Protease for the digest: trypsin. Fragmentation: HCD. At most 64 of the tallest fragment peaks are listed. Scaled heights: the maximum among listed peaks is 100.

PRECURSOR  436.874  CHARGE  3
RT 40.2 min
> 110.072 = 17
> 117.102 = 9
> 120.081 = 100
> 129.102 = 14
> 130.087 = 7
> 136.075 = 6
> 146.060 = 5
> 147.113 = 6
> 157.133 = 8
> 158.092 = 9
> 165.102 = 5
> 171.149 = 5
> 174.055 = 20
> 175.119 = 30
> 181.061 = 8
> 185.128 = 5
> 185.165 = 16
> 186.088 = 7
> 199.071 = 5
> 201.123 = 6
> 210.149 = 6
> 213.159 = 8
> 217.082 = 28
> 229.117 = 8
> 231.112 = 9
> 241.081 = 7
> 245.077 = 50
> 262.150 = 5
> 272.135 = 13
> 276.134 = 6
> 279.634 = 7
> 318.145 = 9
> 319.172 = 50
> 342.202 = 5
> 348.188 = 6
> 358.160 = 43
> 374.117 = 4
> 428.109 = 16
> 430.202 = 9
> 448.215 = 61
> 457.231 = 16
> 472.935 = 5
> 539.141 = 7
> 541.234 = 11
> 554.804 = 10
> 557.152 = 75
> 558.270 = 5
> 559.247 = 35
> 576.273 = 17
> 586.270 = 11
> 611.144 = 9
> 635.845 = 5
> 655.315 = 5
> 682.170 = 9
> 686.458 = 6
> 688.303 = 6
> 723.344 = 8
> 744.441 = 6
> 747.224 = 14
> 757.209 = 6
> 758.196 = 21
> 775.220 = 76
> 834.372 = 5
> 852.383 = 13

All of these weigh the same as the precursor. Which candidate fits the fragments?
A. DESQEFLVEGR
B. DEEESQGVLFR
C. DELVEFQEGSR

Chosen: C (DELVEFQEGSR).

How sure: very strong
Explained peaks: {"y1": 175.119, "y2": 262.150, "y3": 319.172, "y4": 448.215, "y5": 576.273, "y6": 723.344, "y7": 852.383, "b2": 245.077, "b3": 358.160, "b4": 457.231, "b5": 586.270, "y1-NH3": 158.092, "y4-H2O": 430.202, "y5-NH3": 559.247, "y5-H2O²⁺": 279.634, "y7-H2O": 834.372, "a2": 217.082, "int LV-CO": 185.165, "int VE-CO": 201.123, "int LV": 213.159, "int VE": 229.117, "int FQ": 276.134, "int ELV": 342.202, "immonium F": 120.081}